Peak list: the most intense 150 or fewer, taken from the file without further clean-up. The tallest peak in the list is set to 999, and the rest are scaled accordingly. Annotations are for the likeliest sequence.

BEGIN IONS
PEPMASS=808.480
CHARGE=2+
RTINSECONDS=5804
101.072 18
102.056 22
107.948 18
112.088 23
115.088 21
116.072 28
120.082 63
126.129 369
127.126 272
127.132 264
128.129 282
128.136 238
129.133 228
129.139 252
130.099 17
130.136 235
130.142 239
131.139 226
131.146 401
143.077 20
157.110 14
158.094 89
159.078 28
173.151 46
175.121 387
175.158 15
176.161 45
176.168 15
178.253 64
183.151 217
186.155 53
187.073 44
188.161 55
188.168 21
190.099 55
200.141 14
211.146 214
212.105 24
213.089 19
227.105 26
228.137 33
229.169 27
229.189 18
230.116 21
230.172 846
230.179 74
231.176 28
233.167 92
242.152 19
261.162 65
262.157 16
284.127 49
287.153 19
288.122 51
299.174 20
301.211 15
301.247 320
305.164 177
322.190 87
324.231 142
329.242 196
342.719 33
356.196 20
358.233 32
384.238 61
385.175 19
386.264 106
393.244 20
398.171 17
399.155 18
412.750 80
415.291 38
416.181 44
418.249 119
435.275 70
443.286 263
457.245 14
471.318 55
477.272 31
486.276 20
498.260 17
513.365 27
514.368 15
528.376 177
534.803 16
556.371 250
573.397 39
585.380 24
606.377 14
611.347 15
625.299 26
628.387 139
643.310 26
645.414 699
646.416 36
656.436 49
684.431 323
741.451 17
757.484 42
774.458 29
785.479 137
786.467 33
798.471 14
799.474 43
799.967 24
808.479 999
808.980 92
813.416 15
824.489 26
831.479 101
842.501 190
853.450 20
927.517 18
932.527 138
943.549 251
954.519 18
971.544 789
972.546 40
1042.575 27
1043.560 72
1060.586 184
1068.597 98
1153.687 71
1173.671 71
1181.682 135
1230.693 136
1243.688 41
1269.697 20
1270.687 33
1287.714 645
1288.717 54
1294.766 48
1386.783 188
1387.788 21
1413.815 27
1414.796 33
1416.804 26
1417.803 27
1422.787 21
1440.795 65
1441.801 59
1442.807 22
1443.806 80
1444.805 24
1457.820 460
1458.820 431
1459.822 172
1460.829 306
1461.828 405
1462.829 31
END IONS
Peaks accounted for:
  175.121 y1
  322.190 y2
  435.275 y3
  645.414 y5
  774.458 y6
  831.479 y7
  932.527 y8
  1060.586 y9
  1173.671 y10
  1230.693 y11
  1287.714 y12
  329.242 b1
  386.264 b2
  443.286 b3
  556.371 b4
  684.431 b5
  785.479 b6
  842.501 b7
  971.544 b8
  1068.597 b9
  1181.682 b10
  1294.766 b11
  157.110 y1-H2O
  158.094 y1-NH3
  305.164 y2-NH3
  418.249 y3-NH3
  628.387 y5-NH3
  1042.575 y9-H2O
  1043.560 y9-NH3
  1269.697 y12-H2O
  1270.687 y12-NH3
  824.489 b7-H2O
  954.519 b8-NH3
  301.247 a1
  415.291 a3
  528.376 a4
  656.436 a5
  757.484 a6
  943.549 a8
  1153.687 a10
  799.474 prec-H2O²⁺
  808.479 prec²⁺
  159.078 internal TG
  183.151 internal PI-CO
  187.073 internal GE
  211.146 internal PI
  212.105 internal QT-H2O
  227.105 internal EP
  228.137 internal GGI
  230.116 internal QT
  233.167 internal LF-CO
  242.152 internal IQ
  261.162 internal LF
  284.127 internal GEP
  288.122 internal TGE
  299.174 internal GIQ
  324.231 internal PIL
  356.196 internal GGIQ
  385.175 internal TGEP
  416.181 internal QTGE
  101.072 Imm-Q
  102.056 Imm-E
  112.088 Imm-R-NH3
  120.082 Imm-F
  230.172 intact tag
  126.129 reporter
  127.126 reporter
  127.132 reporter
  128.129 reporter
  128.136 reporter
  129.133 reporter
  129.139 reporter
  130.136 reporter
  130.142 reporter
  131.139 reporter
  131.146 reporter
  231.176 intact tag 13C
  646.416 y5 13C
  808.980 prec²⁺ 13C
  972.546 b8 13C
  1288.717 y12 13C
ID: (+229.16)-VGGIQTGEPILFR
Certainty: 99%
Chemical formula: C71[13C]4H123N18[15N]O20; Calculated monoisotopic mass: 1614.9296 Da; Bond coverage: 12 of 12; Source protein: inorganic diphosphatase (Dhaf_1515, B8FP42); Residues: 335-347

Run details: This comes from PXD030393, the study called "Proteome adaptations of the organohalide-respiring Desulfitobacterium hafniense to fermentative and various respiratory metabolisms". The sample was taken from Desulfitobacterium hafniense DCB-2. Recorded for this sample: strain: DCB-2; material: cells; extract: OFF-Gel peptide fraction; fraction: 07. Digestion of the proteins employed trypsin. MS instrument: Orbitrap Fusion Lumos | fragmentation: HCD.